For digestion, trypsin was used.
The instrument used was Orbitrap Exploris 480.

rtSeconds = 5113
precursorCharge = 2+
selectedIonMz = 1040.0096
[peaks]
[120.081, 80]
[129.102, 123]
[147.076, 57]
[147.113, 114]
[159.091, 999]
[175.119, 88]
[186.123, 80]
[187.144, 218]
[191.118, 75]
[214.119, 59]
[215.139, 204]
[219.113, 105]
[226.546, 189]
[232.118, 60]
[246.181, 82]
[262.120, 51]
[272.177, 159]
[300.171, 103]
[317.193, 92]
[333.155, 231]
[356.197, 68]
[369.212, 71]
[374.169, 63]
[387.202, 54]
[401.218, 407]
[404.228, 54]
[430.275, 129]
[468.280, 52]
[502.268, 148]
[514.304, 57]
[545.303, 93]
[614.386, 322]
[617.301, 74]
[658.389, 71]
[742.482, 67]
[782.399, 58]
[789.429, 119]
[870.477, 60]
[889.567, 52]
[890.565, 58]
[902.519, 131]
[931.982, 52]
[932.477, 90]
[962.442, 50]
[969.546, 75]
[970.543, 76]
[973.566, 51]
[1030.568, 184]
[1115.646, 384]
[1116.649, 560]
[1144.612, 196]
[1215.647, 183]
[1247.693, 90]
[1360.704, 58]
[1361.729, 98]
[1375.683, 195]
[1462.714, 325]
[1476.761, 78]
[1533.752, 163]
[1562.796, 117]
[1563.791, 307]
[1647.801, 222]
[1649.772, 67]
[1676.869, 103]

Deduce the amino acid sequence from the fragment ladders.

The precursor m/z of 1040.0096 at charge 2+ translates to a neutral mass of 2078.005 Da.

y series, read from the C-terminus, beginning at water plus a proton (19.018):
y1 175.119: +156.101 = R
y3 317.193: +142.074 = possibly A + A
y4 430.275: +113.082 = L/I
y5 545.303: +115.028 = D
y6 658.389: +113.086 = L/I
y7 789.429: +131.040 = M
y8 902.519: +113.090 = L/I
y(n) 1030.568: +128.049 = a gap that may be Q, or A + G (this step gives no order)
y(n) 1144.612: +114.044 = N
y(n) 1215.647: +71.035 = A
y(n) 1375.683: +160.036 = C(+57.02)
y(n) 1462.714: +87.031 = S
y(n) 1533.752: +71.038 = A
y(n) 1647.801: +114.049 = N
Last y ion to whole peptide (MH+): 431.21 = an unassigned stretch

We read the b series from the N-terminus, starting from a proton (1.007):
b2 219.113: +218.106 = a gap that may be A + F (this step gives no order)
b3 333.155: +114.042 = N
b(n) 617.301: +284.146 = a gap that may be F + H, or Q + R (this step gives no order)

The complement of y 1647.801 lies 99.06 from b 333.155: V

From these steps alone: [gap 218.106]NVNASC(cam)AN[gap 128.049]LMLDL[gap 142.074]R. Each L may be isoleucine.

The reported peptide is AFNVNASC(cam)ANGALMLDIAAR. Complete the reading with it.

The gap of 218.106 is AF, calculated 218.106.
The gap of 128.049 is GA, calculated 128.059.
The gap of 142.074 is AA, calculated 142.074.
Whole peptide: calculated 2078.004 Da, measured 2078.005.

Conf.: confident
Fragment matches: imm(F) 120.08 | y1 175.12 | a2 191.12 | b2 219.11 | y3-NH3 300.17 | y3 317.19 | b3 333.16 | y4 430.28 | y5 545.30 | b6 617.30 | y6 658.39 | y7 789.43 | y8 902.52 | y10 1030.57 | y11 1144.61 | y12 1215.65 | y13 1375.68 | y14 1462.71 | y15 1533.75 | y16 1647.80